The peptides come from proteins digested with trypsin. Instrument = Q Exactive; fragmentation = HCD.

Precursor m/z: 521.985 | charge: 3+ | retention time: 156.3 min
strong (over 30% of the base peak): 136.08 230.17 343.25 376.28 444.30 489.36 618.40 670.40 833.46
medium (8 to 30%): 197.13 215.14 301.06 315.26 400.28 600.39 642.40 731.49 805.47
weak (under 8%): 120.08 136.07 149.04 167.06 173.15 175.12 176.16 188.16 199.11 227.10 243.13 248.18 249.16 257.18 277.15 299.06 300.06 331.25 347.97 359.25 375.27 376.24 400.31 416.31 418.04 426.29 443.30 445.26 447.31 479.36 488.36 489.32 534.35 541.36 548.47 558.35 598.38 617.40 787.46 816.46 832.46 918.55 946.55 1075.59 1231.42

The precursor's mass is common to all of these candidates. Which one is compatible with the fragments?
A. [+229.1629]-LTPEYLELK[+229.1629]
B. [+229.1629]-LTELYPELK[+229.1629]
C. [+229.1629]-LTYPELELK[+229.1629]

Answer: A, [+229.1629]-LTPEYLELK[+229.1629].

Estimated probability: 99%
Fragment assignments: 376.28 -> y1, 489.36 -> y2, 618.40 -> y3, 731.49 -> y4, 343.25 -> b1, 444.30 -> b2, 541.36 -> b3, 670.40 -> b4, 833.46 -> b5, 946.55 -> b6, 1075.59 -> b7, 359.25 -> y1-NH3, 600.39 -> y3-H2O, 426.29 -> b2-H2O, 315.26 -> a1, 416.31 -> a2, 642.40 -> a4, 805.47 -> a5, 918.55 -> a6, 199.11 -> TP internal, 215.14 -> LE-CO internal, 227.10 -> PE internal, 243.13 -> LE internal, 249.16 -> YL-CO internal, 277.15 -> YL internal, 136.08 -> imm(Y), 230.17 -> whole tag